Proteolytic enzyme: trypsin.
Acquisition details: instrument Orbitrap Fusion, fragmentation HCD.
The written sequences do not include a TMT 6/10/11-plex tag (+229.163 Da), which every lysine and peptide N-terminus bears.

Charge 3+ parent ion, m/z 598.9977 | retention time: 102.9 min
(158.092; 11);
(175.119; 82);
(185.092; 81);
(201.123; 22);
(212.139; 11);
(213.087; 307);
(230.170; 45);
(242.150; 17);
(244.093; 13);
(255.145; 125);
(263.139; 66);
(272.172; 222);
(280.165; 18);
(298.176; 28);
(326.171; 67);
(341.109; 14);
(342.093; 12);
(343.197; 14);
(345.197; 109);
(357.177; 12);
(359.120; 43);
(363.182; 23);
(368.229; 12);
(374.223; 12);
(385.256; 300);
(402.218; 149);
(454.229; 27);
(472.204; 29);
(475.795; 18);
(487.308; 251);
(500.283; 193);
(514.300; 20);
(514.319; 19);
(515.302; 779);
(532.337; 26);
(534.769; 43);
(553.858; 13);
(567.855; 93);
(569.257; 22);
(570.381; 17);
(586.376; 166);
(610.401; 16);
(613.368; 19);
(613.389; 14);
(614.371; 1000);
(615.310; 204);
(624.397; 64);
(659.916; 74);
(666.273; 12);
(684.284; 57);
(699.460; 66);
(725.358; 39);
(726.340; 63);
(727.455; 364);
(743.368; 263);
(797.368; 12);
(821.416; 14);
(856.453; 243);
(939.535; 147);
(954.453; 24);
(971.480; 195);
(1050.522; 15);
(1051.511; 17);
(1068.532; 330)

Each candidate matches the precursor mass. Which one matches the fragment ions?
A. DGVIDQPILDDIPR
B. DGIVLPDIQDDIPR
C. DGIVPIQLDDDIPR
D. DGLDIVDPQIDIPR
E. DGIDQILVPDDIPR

Option B. Ion matches (b and y): 8 for A, 16 for B, 10 for C, 8 for D and 8 for E.

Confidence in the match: very high, 99%
Annotated peaks: 158.092 -> y1-NH3 | 175.119 -> y1 | 185.092 -> PD-CO internal | 213.087 -> PD internal | 230.170 -> intact tag | 242.150 -> IQ internal | 244.093 -> QD internal | 255.145 -> y2-NH3 | 272.172 -> y2 | 326.171 -> LPD internal | 345.197 -> b1 | 357.177 -> DIQ internal | 359.120 -> QDD internal | 363.182 -> y6-H2O^2 | 368.229 -> y3-NH3 | 374.223 -> a2 | 385.256 -> y3 | 402.218 -> b2 | 454.229 -> PDIQ internal | 472.204 -> DIQD internal | 487.308 -> a3 | 500.283 -> y4 | 515.302 -> b3 | 534.769 -> y9^2 | 569.257 -> PDIQD internal | 586.376 -> a4 | 614.371 -> b4 | 615.310 -> y5 | 684.284 -> PDIQDD internal | 699.460 -> a5 | 725.358 -> y6-H2O | 726.340 -> y6-NH3 | 727.455 -> b5 | 743.368 -> y6 | 856.453 -> y7 | 939.535 -> b7 | 954.453 -> y8-NH3 | 971.480 -> y8 | 1050.522 -> y9-H2O | 1051.511 -> y9-NH3 | 1068.532 -> y9